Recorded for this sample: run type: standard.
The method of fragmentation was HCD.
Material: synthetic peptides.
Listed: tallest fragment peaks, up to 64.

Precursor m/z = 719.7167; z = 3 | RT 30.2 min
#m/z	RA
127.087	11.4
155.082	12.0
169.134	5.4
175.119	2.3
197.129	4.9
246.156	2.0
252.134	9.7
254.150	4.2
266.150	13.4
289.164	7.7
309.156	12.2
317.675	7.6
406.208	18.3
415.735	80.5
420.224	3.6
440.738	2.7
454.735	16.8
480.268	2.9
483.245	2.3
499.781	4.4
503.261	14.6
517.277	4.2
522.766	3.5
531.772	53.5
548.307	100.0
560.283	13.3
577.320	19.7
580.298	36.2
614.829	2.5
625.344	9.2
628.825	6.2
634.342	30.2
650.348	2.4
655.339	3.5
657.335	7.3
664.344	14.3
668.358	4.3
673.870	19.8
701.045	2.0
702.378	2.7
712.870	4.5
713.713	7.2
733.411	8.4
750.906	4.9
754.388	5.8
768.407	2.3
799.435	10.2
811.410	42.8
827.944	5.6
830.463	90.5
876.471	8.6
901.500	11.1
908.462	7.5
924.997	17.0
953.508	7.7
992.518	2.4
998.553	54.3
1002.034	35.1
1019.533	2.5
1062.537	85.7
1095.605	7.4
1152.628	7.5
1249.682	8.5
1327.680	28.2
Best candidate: PGPGPPGPPGPPGPPAPVGPPHAR
How sure: low
Could also be: GPPGPPGPPGPPGPPAPVGPPHAR [very low]
These differ by one swap of neighbours.
Measured neutral mass: 2156.128 Da
Peaks accounted for, taking the likeliest candidate: 175.119 = y1+ +R, 246.156 = y2+ +A, 480.268 = y4+ +PH, 577.320 = y5+ +P, 289.164 = y5++, 634.342 = y6+ +G, 317.675 = y6++, 733.411 = y7+ +V, 830.463 = y8+ +P, 415.735 = y8++, 901.500 = y9+ +A, 998.553 = y10+ +P, 499.781 = y10++, 1095.605 = y11+ +P, 548.307 = y11++, 1152.628 = y12+ +G, 1249.682 = y13+ +P, 625.344 = y13++, 673.870 = y14++ +P, 702.378 = y15++ +G, 750.906 = y16++ +P, 799.435 = y17++ +P, 827.944 = y18++ +G, 876.471 = y19++ +P, 924.997 = y20++ +P, 953.508 = y21++ +G, 1002.034 = y22++ +P, 668.358 = y22+++, 155.082 = b2+ +PG, 252.134 = b3+ +P, 309.156 = b4+ +G, 406.208 = b5+ +P, 503.261 = b6+ +P, 560.283 = b7+ +G, 657.335 = b8+ +P, 754.388 = b9+ +P, 811.410 = b10+ +G, 908.462 = b11+ +P, 1062.537 = b13+ +PG, 1327.680 = b16+ +PPA, 127.087 = a2+, 713.713 = precursor-H2O+++, 169.134 = internal PV-CO, 197.129 = internal PV, 254.150 = internal PVG, 266.150 = internal PPA, 420.224 = internal PGPPA, 517.277 = internal PPGPPA